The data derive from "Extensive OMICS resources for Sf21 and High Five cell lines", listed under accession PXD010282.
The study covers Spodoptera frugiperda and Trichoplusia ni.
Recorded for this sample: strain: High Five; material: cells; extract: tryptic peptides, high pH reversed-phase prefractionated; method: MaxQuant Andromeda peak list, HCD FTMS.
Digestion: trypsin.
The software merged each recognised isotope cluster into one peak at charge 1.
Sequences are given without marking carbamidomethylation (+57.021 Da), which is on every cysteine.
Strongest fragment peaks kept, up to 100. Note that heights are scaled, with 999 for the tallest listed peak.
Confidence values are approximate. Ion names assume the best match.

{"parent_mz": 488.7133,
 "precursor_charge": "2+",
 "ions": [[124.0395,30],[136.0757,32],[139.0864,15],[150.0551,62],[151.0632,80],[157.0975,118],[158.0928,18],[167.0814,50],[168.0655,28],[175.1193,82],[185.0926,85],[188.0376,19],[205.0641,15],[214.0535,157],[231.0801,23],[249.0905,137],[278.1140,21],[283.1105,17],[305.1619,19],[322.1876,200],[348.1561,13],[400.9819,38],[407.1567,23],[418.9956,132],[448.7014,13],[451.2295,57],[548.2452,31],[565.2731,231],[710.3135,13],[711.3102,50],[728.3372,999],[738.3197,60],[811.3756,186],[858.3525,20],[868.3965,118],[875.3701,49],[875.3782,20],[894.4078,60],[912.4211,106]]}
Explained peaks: 175.1193: y1, 322.1876: y2, 451.2295: y3, 565.2731: y4, 728.3372: y5, 875.3701: y6, 249.0905: b2, 158.0928: y1-NH3, 305.1619: y2-NH3, 548.2452: y4-NH3, 711.3102: y5-NH3, 811.3756: y6-CH4SO, 858.3525: y6-NH3, 185.0926: b2-CH4SO, 231.0801: b2-H2O, 348.1561: b3-CH4SO, 278.1140: internal YN, 407.1567: internal YNE, 136.0757: imm. Y
Peptide call: TM[Oxidation]YNEFR
Match confidence: 99%
Modified residues: oxidation on M2
Theoretical neutral mass: 975.4120 Da
Precursor mass error: +0.0 ppm
Share of listed intensity explained: 66%
Bond coverage: 6 of 6
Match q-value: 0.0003